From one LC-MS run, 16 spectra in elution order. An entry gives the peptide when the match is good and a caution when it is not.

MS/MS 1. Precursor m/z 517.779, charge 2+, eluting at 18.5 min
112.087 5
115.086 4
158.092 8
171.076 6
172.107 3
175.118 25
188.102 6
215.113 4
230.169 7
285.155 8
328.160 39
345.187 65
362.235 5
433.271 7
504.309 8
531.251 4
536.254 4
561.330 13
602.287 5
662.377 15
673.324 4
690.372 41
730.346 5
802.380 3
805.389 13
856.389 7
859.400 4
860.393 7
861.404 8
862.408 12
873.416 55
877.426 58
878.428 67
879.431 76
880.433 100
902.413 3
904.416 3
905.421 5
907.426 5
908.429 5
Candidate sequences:
1. (+304.21)-GAAGEP(+15.99)GR	fair, 75%
Interpreted peaks: 345.187 -> y3, 690.372 -> b5, 328.160 -> y3-NH3, 175.118 -> y1, 662.377 -> a5, 561.330 -> b4, 158.092 -> y1-NH3, 504.309 -> b3, 433.271 -> b2, 112.087 -> R-NH3 immonium, 362.235 -> b1, 602.287 -> y6, 673.324 -> y7, 215.113 -> y2-NH3, 531.251 -> y5

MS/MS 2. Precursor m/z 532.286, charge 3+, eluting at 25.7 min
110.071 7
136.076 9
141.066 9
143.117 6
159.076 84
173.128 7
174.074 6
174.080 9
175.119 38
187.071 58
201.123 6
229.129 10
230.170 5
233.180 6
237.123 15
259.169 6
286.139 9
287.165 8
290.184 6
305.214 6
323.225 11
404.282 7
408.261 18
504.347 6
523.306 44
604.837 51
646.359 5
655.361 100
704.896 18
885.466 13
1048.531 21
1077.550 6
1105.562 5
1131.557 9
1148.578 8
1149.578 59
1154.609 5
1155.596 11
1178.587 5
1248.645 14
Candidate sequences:
1. DAVTYTEHAK(+304.21)R	firm, 99%
Interpreted peaks: 655.361 -> y8 2+, 159.076 -> a2, 187.071 -> b2, 604.837 -> y7 2+, 523.306 -> y6 2+, 175.119 -> y1, 704.896 -> y9 2+, 408.261 -> y4 2+, 286.139 -> b3, 136.076 -> Y immonium, 173.128 -> int VT-CO, 110.071 -> H immonium, 201.123 -> int VT, 504.347 -> int AK(+304.21), 305.214 -> tag ion, 646.359 -> y8-H2O 2+

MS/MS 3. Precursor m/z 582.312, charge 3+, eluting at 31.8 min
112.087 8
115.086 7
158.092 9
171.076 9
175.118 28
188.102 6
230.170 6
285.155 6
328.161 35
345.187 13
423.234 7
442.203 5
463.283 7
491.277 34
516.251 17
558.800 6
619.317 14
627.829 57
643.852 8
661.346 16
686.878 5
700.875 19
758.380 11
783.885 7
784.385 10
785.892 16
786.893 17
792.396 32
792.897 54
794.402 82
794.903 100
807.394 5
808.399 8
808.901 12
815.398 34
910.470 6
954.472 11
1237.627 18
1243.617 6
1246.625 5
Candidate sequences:
1. (+304.21)-GEP(+15.99)GLRGEIGNP(+15.99)GR	fair, 75%
Interpreted peaks: 627.829 -> y12 2+, 328.161 -> y3-NH3, 491.277 -> b2, 815.398 -> y8, 175.118 -> y1, 700.875 -> b11 2+, 1237.627 -> y12-NH3, 516.251 -> y5, 661.346 -> b4, 619.317 -> y12-NH3 2+, 345.187 -> y3, 758.380 -> y7, 954.472 -> y9-NH3, 171.076 -> int P(+15.99)G, 158.092 -> y1-NH3, 643.852 -> b10 2+, 112.087 -> R-NH3 immonium, 463.283 -> a2, 285.155 -> int IGN, 558.800 -> b8 2+, 442.203 -> y4-NH3

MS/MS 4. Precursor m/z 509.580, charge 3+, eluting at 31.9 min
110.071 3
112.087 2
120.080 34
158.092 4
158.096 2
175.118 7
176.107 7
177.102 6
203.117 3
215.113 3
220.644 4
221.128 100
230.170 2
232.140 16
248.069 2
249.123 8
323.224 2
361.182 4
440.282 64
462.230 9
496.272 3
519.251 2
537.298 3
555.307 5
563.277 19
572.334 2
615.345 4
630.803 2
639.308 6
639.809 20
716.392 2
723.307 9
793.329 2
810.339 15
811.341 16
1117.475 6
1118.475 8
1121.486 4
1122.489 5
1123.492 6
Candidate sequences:
1. (+304.21)-TFYSC(+57.02)TTEGR isolated at M+1	firm, 99%
Interpreted peaks: 120.080 -> F immonium, 563.277 -> y5, 232.140 -> y2, 811.341 -> y7 M+1, 810.339 -> y7, 462.230 -> y4, 723.307 -> y6, 175.118 -> y1, 361.182 -> y3, 158.092 -> y1-NH3, 215.113 -> y2-NH3, 716.392 -> b3, 112.087 -> R-NH3 immonium

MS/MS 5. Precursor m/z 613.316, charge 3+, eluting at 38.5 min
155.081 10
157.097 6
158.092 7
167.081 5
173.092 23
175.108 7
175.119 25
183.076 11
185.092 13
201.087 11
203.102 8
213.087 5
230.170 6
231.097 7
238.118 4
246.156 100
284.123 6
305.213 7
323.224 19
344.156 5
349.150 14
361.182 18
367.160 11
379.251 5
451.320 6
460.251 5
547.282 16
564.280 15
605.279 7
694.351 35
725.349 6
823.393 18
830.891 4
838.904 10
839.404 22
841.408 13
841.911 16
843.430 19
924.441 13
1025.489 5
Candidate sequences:
1. (+304.21)-M(+31.99)ELERPGGNEITR	tentative, 40%
Interpreted peaks: 175.119 -> y1, 839.404 -> b4, 843.430 -> y8, 305.213 -> tag ion, 158.092 -> y1-NH3, 725.349 -> b10 2+

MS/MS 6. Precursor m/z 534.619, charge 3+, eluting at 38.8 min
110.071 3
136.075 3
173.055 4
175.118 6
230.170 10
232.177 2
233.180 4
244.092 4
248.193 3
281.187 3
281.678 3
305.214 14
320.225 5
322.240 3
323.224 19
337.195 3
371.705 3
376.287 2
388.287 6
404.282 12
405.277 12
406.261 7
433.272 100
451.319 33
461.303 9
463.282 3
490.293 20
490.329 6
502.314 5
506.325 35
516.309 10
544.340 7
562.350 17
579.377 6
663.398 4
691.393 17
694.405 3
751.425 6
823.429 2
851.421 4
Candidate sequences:
1. (+304.21)-VGTEC(+57.02)GN(+0.98)QK(+304.21)	good, 95%
Interpreted peaks: 451.319 -> y1, 562.350 -> b3, 691.393 -> b4, 305.214 -> tag ion, 404.282 -> b1, 461.303 -> b2, 544.340 -> b3-H2O, 751.425 -> y4, 579.377 -> y2, 663.398 -> a4, 851.421 -> b5, 694.405 -> y3, 281.678 -> y2-NH3 2+, 376.287 -> a1, 823.429 -> a5

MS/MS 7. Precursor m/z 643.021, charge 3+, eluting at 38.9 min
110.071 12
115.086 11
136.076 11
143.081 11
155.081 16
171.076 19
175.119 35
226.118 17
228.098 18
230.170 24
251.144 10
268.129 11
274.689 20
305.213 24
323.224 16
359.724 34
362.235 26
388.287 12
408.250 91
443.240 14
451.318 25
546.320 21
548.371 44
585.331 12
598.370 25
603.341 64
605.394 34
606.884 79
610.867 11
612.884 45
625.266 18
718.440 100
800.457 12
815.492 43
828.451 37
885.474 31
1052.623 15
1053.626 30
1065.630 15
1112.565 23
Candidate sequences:
1. (+304.21)-GPSGPQGP(+15.99)GGPP(+15.99)GPK(+304.21)	fair, 70%
Interpreted peaks: 718.440 -> y4, 408.250 -> y5 2+, 603.341 -> b4, 548.371 -> y2, 815.492 -> y5, 828.451 -> b6, 359.724 -> y4 2+, 605.394 -> y3, 885.474 -> b7, 362.235 -> b1, 451.318 -> y1, 305.213 -> tag ion, 1112.565 -> b10, 546.320 -> b3, 274.689 -> y2 2+, 171.076 -> int GP(+15.99), 228.098 -> int GP(+15.99)G, 226.118 -> int PQ, 155.081 -> int GP, 585.331 -> b4-H2O, 800.457 -> a6, 268.129 -> int GPP(+15.99), 143.081 -> int GP(+15.99)-CO

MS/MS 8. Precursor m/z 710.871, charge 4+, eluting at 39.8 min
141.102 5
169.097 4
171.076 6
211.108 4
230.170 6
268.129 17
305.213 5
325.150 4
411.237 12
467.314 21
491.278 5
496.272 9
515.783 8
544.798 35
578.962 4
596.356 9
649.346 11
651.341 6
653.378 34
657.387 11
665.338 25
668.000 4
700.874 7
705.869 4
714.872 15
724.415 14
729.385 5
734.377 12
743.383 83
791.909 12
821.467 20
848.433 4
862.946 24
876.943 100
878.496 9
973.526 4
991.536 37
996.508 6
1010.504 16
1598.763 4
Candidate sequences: no confident match

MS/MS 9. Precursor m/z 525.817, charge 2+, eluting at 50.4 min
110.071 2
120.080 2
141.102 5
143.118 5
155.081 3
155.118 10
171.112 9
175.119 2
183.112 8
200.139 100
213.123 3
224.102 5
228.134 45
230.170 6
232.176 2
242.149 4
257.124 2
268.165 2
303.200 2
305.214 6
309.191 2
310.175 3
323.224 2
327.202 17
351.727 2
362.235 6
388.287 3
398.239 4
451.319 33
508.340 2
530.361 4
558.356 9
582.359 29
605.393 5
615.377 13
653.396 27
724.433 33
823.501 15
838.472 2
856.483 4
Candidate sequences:
1. NIVAAMK(+304.21)	firm, 98%
Interpreted peaks: 200.139 -> a2, 228.134 -> b2, 724.433 -> y4, 451.319 -> y1, 582.359 -> y2, 653.396 -> y3, 327.202 -> b3, 823.501 -> y5, 171.112 -> int VA, 305.214 -> tag ion, 143.118 -> int VA-CO, 242.149 -> int VAA, 398.239 -> b4, 310.175 -> b3-NH3, 309.191 -> b3-H2O

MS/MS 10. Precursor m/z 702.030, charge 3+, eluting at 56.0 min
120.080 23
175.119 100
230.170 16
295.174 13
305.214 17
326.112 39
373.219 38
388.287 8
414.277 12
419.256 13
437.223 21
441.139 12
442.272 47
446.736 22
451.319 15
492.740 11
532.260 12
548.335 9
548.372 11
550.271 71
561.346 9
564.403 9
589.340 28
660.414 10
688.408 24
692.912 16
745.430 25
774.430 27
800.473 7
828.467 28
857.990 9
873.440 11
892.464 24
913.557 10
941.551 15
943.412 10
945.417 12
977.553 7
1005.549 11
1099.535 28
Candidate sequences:
1. (+304.21)-HFVGM(+15.99)LPEK(+304.21)DC(+47.98)R	good, 90%
Interpreted peaks: 175.119 -> y1, 550.271 -> y6 2+, 442.272 -> b1, 326.112 -> y2, 373.219 -> b4 2+, 1099.535 -> y6, 589.340 -> b2, 828.467 -> b5-CH4SO, 774.430 -> int PEK(+304.21)D, 745.430 -> b4, 892.464 -> b5, 688.408 -> b3, 120.080 -> F immonium, 446.736 -> b5 2+, 437.223 -> y4 2+, 305.214 -> tag ion, 941.551 -> b6-CH4SO, 295.174 -> b2 2+, 441.139 -> y3, 414.277 -> a1, 492.740 -> y5-H2O 2+, 1005.549 -> b6, 873.440 -> y4, 660.414 -> a3, 561.346 -> a2, 548.335 -> int K(+304.21)D, 977.553 -> a6

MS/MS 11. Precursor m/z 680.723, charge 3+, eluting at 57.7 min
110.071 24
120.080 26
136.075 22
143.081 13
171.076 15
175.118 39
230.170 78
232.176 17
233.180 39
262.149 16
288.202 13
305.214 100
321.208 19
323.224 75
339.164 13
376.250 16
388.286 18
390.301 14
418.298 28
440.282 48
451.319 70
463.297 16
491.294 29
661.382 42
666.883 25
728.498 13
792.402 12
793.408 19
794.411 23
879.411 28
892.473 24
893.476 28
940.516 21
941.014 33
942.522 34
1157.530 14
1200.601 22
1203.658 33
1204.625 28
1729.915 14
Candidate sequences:
1. (+304.21)-IQDW(+31.99)YDK(+304.21)K(+304.21)	good, 85%
Interpreted peaks: 305.214 -> tag ion, 451.319 -> y1, 661.382 -> b3, 418.298 -> b1, 136.075 -> Y immonium, 1157.530 -> b6, 390.301 -> a1

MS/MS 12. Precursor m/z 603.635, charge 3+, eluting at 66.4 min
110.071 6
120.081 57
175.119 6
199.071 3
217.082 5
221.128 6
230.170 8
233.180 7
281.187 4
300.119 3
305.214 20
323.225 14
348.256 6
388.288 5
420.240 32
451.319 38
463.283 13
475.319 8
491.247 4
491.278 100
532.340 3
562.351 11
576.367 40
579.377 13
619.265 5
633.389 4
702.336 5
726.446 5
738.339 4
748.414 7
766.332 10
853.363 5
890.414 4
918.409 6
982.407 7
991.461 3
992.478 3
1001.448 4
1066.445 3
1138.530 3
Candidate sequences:
1. M(+15.99)REWFSETFQK(+304.21)	fair, 80%
2. MREW(+15.99)FSETFQK(+304.21)	speculative, 20%
These differ only in where the modification sits.
Interpreted peaks, taking the likeliest candidate: 120.081 -> F immonium, 451.319 -> y1, 305.214 -> tag ion, 579.377 -> y2, 562.351 -> y2-NH3, 766.332 -> b5, 982.407 -> b7, 918.409 -> b7-CH4SO, 726.446 -> y3, 619.265 -> b4, 702.336 -> b5-CH4SO, 853.363 -> b6, 738.339 -> a5

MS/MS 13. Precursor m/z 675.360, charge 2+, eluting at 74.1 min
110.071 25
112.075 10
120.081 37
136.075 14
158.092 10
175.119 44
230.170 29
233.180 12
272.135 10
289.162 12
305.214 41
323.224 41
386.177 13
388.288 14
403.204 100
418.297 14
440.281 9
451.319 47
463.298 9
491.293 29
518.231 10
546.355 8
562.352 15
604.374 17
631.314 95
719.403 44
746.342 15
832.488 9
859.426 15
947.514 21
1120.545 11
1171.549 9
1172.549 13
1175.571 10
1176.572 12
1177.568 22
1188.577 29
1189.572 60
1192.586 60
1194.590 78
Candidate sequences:
1. (+304.21)-WIN(+0.98)LDNNR	firm, 99%
Interpreted peaks: 403.204 -> y3, 631.314 -> y5, 175.119 -> y1, 719.403 -> b3, 305.214 -> tag ion, 491.293 -> b1, 947.514 -> b5, 604.374 -> b2, 746.342 -> y6, 859.426 -> y7, 386.177 -> y3-NH3, 289.162 -> y2, 158.092 -> y1-NH3, 272.135 -> y2-NH3, 518.231 -> y4, 832.488 -> b4, 463.298 -> a1

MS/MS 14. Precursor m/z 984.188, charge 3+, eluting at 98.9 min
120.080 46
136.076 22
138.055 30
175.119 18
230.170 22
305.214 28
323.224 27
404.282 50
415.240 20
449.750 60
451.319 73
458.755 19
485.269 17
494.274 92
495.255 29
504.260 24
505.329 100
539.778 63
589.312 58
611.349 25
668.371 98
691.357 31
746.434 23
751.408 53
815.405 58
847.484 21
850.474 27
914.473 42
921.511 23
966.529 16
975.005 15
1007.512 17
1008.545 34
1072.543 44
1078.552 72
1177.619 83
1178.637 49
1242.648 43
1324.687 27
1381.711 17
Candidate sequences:
1. (+304.21)-VTPGSTC(+57.02)AVFGLGGVGLSAVM(+15.99)GC(+57.02)K(+304.21) isolated at M+1	firm, 99%
Interpreted peaks: 505.329 -> b2, 668.371 -> y3, 1177.619 -> b9, 451.319 -> y1, 1078.552 -> b8, 815.405 -> y4, 751.408 -> y4-CH4SO, 404.282 -> b1, 120.080 -> F immonium, 1072.543 -> y7, 1242.648 -> y9, 914.473 -> y5, 1008.545 -> y7-CH4SO, 691.357 -> y11-NH3 2+, 305.214 -> tag ion, 850.474 -> y5-CH4SO, 1324.687 -> b10, 611.349 -> y2, 746.434 -> b5, 921.511 -> y6-CH4SO, 847.484 -> b6, 1381.711 -> b11, 1007.512 -> b7

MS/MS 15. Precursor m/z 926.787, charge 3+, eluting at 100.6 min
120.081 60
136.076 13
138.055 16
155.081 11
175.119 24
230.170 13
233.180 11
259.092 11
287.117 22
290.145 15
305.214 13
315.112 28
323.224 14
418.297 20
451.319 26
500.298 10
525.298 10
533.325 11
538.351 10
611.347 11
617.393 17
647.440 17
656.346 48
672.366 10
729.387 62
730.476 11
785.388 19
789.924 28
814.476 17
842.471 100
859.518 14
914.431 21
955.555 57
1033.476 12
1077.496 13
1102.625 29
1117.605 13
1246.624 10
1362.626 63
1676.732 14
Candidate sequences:
1. (+304.21)-IAQLEEELEEEQGN(+0.98)TELIN(+0.98)DR	fair, 70%
Interpreted peaks: 175.119 -> y1, 418.297 -> b1, 617.393 -> b3, 290.145 -> y2, 859.518 -> b5, 305.214 -> tag ion, 1117.605 -> b7, 1033.476 -> y9, 730.476 -> b4

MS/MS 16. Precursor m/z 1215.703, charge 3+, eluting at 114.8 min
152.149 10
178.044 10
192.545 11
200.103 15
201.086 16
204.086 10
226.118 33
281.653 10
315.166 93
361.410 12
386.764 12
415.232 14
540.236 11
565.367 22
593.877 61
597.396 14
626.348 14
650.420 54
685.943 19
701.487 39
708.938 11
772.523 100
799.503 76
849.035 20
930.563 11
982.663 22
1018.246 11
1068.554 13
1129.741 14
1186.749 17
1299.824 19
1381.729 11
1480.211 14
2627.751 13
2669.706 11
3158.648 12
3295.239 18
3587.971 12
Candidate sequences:
1. (+304.21)-ALVIAPLFGIAQVVYFLGIAESLLGLLQDPQA isolated at M+1	tentative, 60%
Interpreted peaks: 772.523 -> b5, 315.166 -> y3, 701.487 -> b4, 982.663 -> b7, 1299.824 -> b10, 1186.749 -> b9, 201.086 -> y2-NH3, 200.103 -> y2-H2O, 1129.741 -> b8, 415.232 -> int PLFG, 540.236 -> y5-H2O

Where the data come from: Derived from Homo sapiens. The sample was digested using trypsin. MS/MS on Orbitrap Exploris 480, fragmentation by HCD.